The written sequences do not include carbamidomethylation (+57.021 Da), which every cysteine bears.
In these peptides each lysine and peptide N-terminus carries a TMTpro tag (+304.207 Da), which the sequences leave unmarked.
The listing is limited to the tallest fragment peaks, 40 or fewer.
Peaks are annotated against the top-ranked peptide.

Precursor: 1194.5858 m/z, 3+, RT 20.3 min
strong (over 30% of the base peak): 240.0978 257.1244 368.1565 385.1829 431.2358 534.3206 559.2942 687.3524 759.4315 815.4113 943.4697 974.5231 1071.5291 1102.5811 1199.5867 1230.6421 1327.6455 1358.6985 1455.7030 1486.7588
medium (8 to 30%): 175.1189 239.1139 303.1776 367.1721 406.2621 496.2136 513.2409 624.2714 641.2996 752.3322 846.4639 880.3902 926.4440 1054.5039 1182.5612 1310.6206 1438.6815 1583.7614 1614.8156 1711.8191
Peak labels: y1 +R (175.12), y2 +Q (303.18), y3 +Q (431.24), y4 +Q (559.29), y5 +Q (687.35), y6 +Q (815.41), y7 +Q (943.47), y8 +Q (1071.53), y9 +Q (1199.59), y10 +Q (1327.65), y11 +Q (1455.70), y12 +Q (1583.76), y13 +Q (1711.82), b1 +T (406.26), b2 +Q (534.32), b4 +PQ (759.43), b5 +S (846.46), b6 +Q (974.52), b7 +Q (1102.58), b8 +Q (1230.64), b9 +Q (1358.70), b10 +Q (1486.76), b11 +Q (1614.82), y7-NH3 (926.44), y8-NH3 (1054.50), y9-NH3 (1182.56), y10-NH3 (1310.62), y11-NH3 (1438.68), int. QQ (257.12), int. QQQ (385.18), int. QQQQ (513.24)
Sequences that fit: {"TQPQSQQQQQQQQQQQQQQQQQQQQR": "99%"}
PTMs: only the fixed ones; Elemental formula: C136[13C]7H234N52[15N]2O54; Monoisotopic mass: 3580.7400 Da; Explained intensity: 84%; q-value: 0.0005; From protein: Cytoplasmic polyadenylation element binding protein 3 (Cpeb3, D4AD99); Location: 58-83; Taxon: Rattus norvegicus; Order not shown by the fragments: P3-Q4

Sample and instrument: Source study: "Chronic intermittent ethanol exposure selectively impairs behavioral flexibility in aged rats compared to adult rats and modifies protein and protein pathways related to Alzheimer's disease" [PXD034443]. Sample origin: Rattus norvegicus. Conditions of this sample: material: hippocampus; time: aged (70 weeks old at start); tmt mix: ethanol gavage and water gavage rats; fraction: 13. Proteins were cut into peptides with trypsin. The mass spectrometer was Q Exactive HF.